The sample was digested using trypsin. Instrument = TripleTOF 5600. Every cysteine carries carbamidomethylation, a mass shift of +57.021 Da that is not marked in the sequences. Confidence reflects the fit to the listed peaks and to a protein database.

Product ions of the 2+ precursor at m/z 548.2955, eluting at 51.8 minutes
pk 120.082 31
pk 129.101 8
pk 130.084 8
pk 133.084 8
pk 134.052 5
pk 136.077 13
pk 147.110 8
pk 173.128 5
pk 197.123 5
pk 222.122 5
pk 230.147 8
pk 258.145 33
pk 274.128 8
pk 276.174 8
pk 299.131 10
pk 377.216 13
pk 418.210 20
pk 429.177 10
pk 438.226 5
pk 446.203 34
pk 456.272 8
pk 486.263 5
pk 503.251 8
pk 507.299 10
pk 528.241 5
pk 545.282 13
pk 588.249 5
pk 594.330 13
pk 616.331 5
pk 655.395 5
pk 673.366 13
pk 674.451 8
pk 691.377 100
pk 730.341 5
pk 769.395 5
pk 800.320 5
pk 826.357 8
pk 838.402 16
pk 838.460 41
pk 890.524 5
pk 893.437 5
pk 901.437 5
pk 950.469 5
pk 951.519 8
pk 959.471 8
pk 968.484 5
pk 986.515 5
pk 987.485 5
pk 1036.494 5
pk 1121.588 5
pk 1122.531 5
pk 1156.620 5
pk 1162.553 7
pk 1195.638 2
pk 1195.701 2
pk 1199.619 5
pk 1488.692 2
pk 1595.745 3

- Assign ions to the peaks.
  120.082 = imm(F), 129.101 = y(1)-H2O, 130.084 = y(1)-NH3, 147.110 = y(1), 230.147 = a(3), 258.145 = b(3), 446.203 = internal FPSN, 507.299 = y(4), 594.330 = y(5), 673.366 = y(6)-H2O, 691.377 = y(6), 838.460 = y(7), 951.519 = y(8)

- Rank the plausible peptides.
  SGLFPSNFVK, probability 99%

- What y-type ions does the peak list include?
  y1, y4, y5, y6, y7 and y8.

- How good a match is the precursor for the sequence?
  The deviation from the calculated m/z of 548.2953 is +0.4 ppm.

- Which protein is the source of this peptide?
  Osteoclast-stimulating factor 1 (A0A9R1SSB9), residues 193 to 202; the same sequence is also encoded elsewhere (other genes: 17).